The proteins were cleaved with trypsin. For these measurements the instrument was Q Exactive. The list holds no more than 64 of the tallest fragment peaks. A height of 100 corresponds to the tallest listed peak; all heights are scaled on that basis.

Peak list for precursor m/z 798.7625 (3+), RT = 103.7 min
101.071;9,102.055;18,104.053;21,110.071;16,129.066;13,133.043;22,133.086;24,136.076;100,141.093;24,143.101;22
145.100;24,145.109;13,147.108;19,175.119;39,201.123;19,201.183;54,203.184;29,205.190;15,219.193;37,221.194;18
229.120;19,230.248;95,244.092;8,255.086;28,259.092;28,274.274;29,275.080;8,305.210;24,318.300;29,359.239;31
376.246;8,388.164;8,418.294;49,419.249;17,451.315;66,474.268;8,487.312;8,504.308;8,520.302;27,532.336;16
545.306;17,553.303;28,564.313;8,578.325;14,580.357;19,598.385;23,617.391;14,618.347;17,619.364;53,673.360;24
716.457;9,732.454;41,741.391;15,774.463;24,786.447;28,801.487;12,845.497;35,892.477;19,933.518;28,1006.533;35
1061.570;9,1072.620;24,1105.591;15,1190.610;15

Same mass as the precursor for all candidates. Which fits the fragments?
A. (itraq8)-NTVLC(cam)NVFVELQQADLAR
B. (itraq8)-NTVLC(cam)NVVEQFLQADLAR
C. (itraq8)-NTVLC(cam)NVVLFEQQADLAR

B
Matched b and y ions stand at 12 for A, 16 for B and 13 for C.

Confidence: 0.99
Peak labels: 101.071 = imm. Q; 102.055 = imm. E; 133.043 = imm. C(cam); 175.119 = y1; 229.120 = y4-NH3++; 305.210 = intact tag; 359.239 = y3; 388.164 = int(LC(cam)N); 419.249 = b1; 474.268 = y4; 520.302 = b2; 545.306 = y5; 619.364 = b3; 673.360 = y6; 732.454 = b4; 786.447 = y7; 892.477 = b5; 933.518 = y8; 1006.533 = b6; 1061.570 = y9; 1105.591 = b7; 1190.610 = y10